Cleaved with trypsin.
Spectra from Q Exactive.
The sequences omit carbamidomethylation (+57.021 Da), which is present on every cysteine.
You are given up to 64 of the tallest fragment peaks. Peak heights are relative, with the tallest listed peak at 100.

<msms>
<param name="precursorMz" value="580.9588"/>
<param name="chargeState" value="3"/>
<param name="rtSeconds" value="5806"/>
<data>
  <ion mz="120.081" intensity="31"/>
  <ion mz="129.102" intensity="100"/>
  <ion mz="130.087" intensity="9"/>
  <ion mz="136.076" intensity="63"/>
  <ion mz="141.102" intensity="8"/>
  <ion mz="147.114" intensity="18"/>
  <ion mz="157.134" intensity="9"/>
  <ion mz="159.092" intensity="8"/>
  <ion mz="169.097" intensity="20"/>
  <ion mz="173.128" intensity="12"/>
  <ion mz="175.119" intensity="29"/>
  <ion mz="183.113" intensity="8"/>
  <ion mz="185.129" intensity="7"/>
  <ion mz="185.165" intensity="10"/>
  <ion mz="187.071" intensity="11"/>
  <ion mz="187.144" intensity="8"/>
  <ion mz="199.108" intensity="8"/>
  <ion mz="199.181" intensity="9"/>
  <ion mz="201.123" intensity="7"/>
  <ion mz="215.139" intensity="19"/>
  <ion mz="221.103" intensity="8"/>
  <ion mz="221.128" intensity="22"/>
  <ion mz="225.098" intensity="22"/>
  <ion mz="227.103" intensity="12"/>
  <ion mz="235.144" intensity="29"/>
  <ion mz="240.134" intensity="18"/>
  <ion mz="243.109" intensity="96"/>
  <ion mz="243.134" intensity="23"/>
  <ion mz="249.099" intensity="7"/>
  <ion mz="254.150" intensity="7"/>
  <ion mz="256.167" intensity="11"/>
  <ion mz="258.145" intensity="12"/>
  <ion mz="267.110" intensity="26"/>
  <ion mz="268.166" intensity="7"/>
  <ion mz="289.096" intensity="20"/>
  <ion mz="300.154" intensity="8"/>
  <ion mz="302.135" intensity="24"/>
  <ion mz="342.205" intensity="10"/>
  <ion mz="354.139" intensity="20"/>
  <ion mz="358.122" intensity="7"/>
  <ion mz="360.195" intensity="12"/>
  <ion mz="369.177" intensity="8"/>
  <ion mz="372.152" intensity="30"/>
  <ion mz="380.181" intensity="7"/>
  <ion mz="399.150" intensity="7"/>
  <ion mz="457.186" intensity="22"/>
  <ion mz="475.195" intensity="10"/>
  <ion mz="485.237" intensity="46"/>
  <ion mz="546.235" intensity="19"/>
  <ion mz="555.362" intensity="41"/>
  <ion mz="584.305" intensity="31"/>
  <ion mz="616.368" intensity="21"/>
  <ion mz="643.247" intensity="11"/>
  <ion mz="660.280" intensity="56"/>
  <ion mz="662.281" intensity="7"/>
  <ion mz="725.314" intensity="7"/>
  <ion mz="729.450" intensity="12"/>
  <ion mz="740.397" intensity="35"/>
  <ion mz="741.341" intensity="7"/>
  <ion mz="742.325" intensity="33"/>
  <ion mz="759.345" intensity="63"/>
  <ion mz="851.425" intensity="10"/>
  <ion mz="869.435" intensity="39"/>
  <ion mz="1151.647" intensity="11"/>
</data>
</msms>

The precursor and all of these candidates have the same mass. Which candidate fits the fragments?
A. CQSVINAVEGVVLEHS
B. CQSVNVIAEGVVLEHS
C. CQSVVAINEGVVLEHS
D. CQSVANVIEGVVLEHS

(D)
How many b and y ions match? 8 for A, 8 for B, 8 for C and 11 for D.

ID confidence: 99%
Peak assignments:
187.071,int. EG
215.139,int. IE-28
225.098,y2-18
240.134,int. SVA-18
243.109,y2
243.134,int. IE
249.099,int. EH-18
256.167,int. GVV
258.145,int. SVA
267.110,int. EH
289.096,b2
300.154,int. IEG
342.205,int. VIE
354.139,y3-18
358.122,b3-18
372.152,y3
457.186,b4-18
475.195,b4
485.237,y4
546.235,b5
584.305,y5
643.247,b6-17
660.280,b6
740.397,y7
741.341,b7-18
742.325,b7-17
759.345,b7
851.425,y8-18
869.435,y8